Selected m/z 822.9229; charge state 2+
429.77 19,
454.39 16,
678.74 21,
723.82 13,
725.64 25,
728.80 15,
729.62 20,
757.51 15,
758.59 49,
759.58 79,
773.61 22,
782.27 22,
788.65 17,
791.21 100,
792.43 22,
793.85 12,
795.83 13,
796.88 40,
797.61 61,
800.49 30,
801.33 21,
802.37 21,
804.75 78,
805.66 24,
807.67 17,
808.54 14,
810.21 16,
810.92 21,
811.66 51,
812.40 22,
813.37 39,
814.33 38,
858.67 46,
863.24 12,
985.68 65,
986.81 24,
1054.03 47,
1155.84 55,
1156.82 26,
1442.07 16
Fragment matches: 454.39 [y(4)] | 729.62 [y(7)] | 800.49 [y(8)] | 985.68 [y(10)] | 1155.84 [y(12)] | 678.74 [y(14)++] | 1442.07 [b(15)] | 986.81 [y(10) iso1] | 1156.82 [y(12) iso1]
Proposed peptides:
1) STTTVGLGQAM(ox)GAHLGK (99%)
Formula: C68H117N21O24S
Monoisotopic mass: 1643.8301 Da
Cleavages seen: 7 of 16
Source protein: formate--tetrahydrofolate ligase (SELMODRAFT_411965, D8RJL4)
Location: 34-50
Neutral mass: 1643.831 Da
Order not shown by the fragments: S1-T3, T4-V5, G6-L7, G8-Q9, M11-A13, H14-L15, G16-K17

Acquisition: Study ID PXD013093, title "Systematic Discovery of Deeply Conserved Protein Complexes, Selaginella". Origin (species): Selaginella moellendorffii. Sample details: run type: fraction series; material: green tissue; extract: native protein extract, size exclusion chromatography; fraction: SEC fraction 20. Protease: trypsin. The data come from Orbitrap Fusion Lumos. Fragment m/z values are accurate only to about 0.5.